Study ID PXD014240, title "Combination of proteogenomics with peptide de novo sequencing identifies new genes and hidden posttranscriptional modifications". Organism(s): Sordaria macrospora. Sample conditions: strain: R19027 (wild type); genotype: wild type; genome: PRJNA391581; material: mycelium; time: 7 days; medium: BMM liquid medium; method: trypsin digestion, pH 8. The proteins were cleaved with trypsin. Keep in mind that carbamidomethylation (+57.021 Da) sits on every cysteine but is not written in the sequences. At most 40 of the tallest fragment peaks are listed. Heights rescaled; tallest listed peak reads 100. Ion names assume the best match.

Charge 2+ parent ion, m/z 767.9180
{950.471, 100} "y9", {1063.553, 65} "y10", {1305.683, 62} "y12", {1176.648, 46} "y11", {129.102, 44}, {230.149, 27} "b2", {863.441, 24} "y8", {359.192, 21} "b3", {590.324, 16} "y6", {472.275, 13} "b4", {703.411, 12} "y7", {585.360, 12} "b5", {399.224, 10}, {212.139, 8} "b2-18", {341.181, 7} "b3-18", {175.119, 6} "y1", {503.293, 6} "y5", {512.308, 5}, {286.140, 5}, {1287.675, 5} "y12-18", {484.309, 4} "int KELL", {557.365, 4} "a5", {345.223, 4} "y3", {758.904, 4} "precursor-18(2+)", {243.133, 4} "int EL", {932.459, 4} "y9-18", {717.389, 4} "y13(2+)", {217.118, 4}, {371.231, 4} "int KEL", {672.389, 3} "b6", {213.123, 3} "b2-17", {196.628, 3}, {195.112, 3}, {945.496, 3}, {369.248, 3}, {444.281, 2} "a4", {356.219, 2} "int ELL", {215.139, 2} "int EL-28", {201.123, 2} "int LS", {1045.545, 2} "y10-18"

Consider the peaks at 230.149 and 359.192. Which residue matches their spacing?
Taking the difference yields 129.043, in agreement with glutamate (E), residue mass 129.043.

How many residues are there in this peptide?
It has 14 residues.

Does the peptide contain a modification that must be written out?
No modification to report.

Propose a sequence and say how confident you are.
- TKELLSCLSSAGIR	99%

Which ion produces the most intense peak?
It is y9 at m/z 950.471: the last 9 residues (SCLSSAGIR), charge 1+.